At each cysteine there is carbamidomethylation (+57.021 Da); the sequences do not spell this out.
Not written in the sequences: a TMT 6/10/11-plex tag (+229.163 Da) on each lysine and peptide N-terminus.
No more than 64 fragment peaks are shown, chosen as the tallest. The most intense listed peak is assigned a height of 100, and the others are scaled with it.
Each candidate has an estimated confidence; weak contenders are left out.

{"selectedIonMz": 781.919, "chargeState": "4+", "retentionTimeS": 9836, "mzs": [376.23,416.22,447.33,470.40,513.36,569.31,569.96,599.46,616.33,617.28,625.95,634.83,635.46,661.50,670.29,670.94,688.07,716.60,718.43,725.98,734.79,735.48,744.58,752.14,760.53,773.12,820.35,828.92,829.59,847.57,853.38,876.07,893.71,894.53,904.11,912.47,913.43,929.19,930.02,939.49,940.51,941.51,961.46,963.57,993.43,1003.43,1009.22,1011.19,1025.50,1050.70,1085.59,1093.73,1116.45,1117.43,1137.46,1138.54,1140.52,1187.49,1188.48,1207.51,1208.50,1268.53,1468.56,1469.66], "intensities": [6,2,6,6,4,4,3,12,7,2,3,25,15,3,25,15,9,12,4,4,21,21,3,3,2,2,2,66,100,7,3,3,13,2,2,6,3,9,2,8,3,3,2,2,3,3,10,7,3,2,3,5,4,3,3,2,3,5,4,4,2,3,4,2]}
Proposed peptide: EQEPAQLN[Deamidated]GAAEPGAGPPQLPEALLLQR
Probability: 90%
Monoisotopic mass: 3123.6403 Da | Bonds covered: 12 of 27 | Protein: Alpha-1-syntrophin (SNTA1, Q13424) | Position in protein: 58-85 | Species: Homo sapiens | Measured neutral mass: 3123.647 Da | Order taken from the database: E1-E3, P4-Q6, G9-A10, P13-G14, P17-L20, P21-L25, L26-R28
Assignments: {"y(3)": 416.22, "b(9)++ or b(3)-NH3": 599.46, "b(3)": 616.33, "b(3) M+1": 617.28, "b(10)++": 634.83, "b(11)++": 670.29, "y(12)++": 688.07, "y(13)++": 716.60, "b(12)++": 734.79, "y(14)++": 752.14, "y(16)++": 828.92, "b(15)++": 847.57, "b(16)++": 876.07, "y(17)++": 893.71, "b(6)": 912.47, "b(6) M+1": 913.43, "y(18)++": 929.19, "y(8)": 939.49, "y(8) M+1": 940.51, "b(7)": 1025.50, "y(21)++": 1050.70, "b(20)++": 1093.73, "b(8)": 1140.52, "b(10)": 1268.53}

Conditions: The origin of the sample is Homo sapiens. The enzyme used for digestion was trypsin. Note that the data were acquired on Orbitrap Fusion with CID fragmentation. Low-resolution MS/MS; allow 0.5 m/z on fragment masses.